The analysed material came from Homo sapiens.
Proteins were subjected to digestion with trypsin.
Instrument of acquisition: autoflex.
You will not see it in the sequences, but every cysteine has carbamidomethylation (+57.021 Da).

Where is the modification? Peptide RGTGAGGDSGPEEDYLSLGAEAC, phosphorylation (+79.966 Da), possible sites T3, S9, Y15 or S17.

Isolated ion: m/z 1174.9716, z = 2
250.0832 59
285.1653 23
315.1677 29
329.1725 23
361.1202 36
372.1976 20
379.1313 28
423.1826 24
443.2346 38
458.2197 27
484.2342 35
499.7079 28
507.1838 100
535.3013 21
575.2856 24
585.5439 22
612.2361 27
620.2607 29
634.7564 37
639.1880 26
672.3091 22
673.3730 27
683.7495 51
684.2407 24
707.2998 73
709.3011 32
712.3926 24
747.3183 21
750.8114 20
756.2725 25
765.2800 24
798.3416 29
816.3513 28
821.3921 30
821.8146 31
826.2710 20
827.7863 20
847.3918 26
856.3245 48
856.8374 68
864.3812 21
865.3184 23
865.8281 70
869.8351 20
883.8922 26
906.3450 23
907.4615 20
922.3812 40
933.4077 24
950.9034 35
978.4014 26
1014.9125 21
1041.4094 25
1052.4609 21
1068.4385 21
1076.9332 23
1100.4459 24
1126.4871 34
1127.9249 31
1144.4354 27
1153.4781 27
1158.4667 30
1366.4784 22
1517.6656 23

The evidence from b4 at 372.1976, b5 at 443.2346 and b8 at 672.3091 fits S9 and not T3. Fits S9, not Y15: b14^2 at 683.7495 and b14 at 1366.4784. Placement on S9 fits b14^2 at 683.7495, y7 at 707.2998 and b16^2 at 821.8146; placement on S17 does not. Assigned site S9: RGTGAGGDS[Phospho]GPEEDYLSLGAEAC.

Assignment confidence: firm, 99%
Assigned peaks:
- 250.0832: y2
- 379.1313: y3
- 507.1838: y5
- 620.2607: y6
- 707.2998: y7
- 372.1976: b4
- 443.2346: b5
- 672.3091: b8
- 1366.4784: b14
- 683.7495: b14^2
- 765.2800: b15^2
- 821.8146: b16^2
- 361.1202: y3-18
- 798.3416: b10-98
- 1153.4781: b13-98
- 634.7564: b14-98^2
- 756.2725: b15-18^2
- 816.3513: b17-98^2
- 856.3245: b17-18^2
- 856.8374: b17-17^2
- 1041.4094: b21-18^2
- 1076.9332: b22-18^2
- 747.3183: int PEEDYL